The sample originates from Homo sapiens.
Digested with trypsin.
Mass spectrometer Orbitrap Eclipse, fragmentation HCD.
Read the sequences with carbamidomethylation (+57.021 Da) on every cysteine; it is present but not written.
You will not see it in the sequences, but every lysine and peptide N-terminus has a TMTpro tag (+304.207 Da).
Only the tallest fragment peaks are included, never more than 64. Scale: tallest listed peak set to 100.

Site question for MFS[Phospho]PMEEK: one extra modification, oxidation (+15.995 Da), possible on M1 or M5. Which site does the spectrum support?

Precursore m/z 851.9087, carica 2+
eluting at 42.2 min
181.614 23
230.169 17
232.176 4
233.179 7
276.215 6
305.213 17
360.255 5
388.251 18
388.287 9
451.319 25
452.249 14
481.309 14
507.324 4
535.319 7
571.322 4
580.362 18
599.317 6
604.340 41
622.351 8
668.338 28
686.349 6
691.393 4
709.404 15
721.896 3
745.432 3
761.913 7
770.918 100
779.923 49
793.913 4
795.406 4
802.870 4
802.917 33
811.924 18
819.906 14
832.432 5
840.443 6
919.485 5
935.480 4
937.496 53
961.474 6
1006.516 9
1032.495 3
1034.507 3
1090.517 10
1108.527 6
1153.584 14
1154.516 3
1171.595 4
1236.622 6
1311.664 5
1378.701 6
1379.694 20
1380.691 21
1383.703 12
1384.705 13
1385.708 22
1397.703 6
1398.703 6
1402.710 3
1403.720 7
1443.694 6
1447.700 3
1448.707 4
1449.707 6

M1 bears the modification, and the peptide is M[Oxidation]FS[Phospho]PMEEK. b1 at 452.249, b2 at 599.317 and y5 at 937.496: consistent with M1, not with M5.

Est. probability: 99%
Marked peaks: 305.213 cleaved tag, 451.319 y1, 452.249 b1, 535.319 b2-CH4SO, 571.322 a2, 580.362 y2, 599.317 b2, 668.338 b3-H3PO4, 691.393 y3-H2O, 709.404 y3, 802.917 prec-H3PO4²⁺, 819.906 prec-CH4SO²⁺, 840.443 y4, 919.485 y5-H2O, 937.496 y5, 1006.516 y6-H3PO4, 1153.584 y7-H3PO4, 1154.516 b7-H3PO4